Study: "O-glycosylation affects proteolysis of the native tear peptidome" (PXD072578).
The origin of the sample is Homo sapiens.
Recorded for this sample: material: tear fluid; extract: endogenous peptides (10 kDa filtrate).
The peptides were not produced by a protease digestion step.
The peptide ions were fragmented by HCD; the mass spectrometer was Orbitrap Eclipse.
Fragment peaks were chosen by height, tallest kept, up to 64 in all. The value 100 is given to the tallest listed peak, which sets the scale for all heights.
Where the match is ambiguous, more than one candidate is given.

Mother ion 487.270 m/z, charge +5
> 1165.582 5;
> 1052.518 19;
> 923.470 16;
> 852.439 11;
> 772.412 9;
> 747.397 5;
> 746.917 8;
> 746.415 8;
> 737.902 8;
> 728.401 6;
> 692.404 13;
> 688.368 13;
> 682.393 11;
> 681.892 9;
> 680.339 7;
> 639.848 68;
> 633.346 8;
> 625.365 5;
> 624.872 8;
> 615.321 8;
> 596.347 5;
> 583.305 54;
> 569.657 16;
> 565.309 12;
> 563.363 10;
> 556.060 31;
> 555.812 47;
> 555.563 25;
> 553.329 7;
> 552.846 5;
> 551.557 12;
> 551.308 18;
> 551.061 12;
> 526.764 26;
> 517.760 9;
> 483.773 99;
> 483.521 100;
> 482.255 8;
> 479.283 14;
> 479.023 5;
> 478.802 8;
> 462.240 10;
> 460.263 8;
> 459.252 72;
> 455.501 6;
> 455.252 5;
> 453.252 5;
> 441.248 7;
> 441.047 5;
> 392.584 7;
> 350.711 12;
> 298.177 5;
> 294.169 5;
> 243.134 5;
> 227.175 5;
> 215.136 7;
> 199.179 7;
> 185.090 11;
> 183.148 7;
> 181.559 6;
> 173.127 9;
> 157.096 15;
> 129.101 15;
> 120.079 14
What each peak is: 552.846 = y9 2+, 624.872 = y11 2+, 681.892 = y12 2+, 746.415 = y13 2+, 737.902 = y13-NH3 2+, 120.079 = immonium F, 682.393 = y12 2+ isotope, 746.917 = y13 2+ isotope
Likeliest peptide: GGVPGGKQFIENGSEFAQKLLKK - toss-up